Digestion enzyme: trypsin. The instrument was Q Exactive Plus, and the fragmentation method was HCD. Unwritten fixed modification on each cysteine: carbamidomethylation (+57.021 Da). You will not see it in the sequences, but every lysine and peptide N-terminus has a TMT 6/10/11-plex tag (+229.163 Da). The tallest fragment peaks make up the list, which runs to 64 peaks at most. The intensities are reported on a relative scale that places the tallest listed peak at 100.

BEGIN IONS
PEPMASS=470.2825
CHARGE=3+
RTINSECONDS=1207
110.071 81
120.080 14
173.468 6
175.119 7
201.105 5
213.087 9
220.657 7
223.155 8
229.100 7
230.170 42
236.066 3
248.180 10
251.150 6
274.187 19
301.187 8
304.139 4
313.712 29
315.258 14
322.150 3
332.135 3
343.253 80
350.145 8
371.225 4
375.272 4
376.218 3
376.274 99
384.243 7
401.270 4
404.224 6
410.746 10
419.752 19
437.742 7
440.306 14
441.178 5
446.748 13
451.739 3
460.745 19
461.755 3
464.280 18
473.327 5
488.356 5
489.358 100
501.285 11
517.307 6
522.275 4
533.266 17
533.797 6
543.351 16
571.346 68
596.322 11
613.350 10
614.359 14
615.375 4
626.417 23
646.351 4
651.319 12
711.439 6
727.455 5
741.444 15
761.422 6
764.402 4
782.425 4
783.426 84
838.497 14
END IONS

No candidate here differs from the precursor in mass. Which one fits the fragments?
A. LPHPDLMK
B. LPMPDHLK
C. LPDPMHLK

B, LPMPDHLK. Count the b and y ions that match: 4 for A, 14 for B and 9 for C.

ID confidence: very strong, 99%
Identified fragments:
- y1+, 376.274
- y2+, 489.358
- y3+, 626.417
- y3++, 313.712
- y4+, 741.444
- y4++, 371.225
- y5+, 838.497
- y5++, 419.752
- y7++, 533.797
- b1+, 343.253
- b2+, 440.306
- b3+, 571.346
- b5+, 783.426
- b6++, 460.745
- y5-H2O++, 410.746
- b6-H2O++, 451.739
- a1+, 315.258
- a3+, 543.351
- precursor-H2O+++, 464.280
- int. PM-CO, 201.105
- int. PD, 213.087
- int. HL-CO, 223.155
- int. PM, 229.100
- int. HL, 251.150
- int. PDH, 350.145
- int. PMPD, 441.178
- H immonium, 110.071
- tag ion, 230.170